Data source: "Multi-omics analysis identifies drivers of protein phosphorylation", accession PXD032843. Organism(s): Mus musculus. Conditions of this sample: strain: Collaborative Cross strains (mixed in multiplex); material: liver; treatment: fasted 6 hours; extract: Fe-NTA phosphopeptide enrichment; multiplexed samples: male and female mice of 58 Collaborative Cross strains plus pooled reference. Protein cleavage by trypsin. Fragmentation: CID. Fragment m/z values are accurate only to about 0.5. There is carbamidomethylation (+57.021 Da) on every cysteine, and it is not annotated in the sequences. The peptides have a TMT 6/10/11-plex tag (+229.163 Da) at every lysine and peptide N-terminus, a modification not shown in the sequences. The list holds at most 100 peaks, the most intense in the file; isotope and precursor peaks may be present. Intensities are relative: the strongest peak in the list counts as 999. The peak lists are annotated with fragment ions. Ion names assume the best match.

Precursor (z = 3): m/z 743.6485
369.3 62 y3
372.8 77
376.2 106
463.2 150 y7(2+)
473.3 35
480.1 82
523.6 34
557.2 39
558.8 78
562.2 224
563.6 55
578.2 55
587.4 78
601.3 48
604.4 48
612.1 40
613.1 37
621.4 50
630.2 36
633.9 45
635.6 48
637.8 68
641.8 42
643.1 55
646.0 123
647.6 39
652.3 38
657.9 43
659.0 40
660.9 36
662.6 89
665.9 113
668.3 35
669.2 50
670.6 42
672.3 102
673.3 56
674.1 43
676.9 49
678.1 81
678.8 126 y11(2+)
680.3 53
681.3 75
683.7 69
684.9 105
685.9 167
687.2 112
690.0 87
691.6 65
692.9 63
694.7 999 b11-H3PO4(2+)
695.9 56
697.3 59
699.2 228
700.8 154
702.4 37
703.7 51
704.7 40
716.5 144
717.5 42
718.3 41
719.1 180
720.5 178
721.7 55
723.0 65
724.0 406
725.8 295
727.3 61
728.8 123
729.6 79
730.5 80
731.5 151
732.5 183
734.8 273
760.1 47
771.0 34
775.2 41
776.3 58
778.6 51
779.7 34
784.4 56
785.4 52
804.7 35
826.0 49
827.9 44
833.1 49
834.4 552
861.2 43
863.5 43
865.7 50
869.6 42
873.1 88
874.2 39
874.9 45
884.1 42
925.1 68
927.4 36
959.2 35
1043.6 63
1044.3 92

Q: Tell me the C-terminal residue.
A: Arginine, written R.

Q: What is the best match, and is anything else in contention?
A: DPTGCLNEGMT(ph)PPT(ph)PPR
Confidence: 98%

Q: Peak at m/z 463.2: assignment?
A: It is y7(2+) at m/z 463.2: the last 7 residues (TPPTPPR), charge 2+.

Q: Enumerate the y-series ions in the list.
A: y3, y7 and y11.

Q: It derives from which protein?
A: Kalirin (Kalrn, A2CG49), residues 1871 to 1887.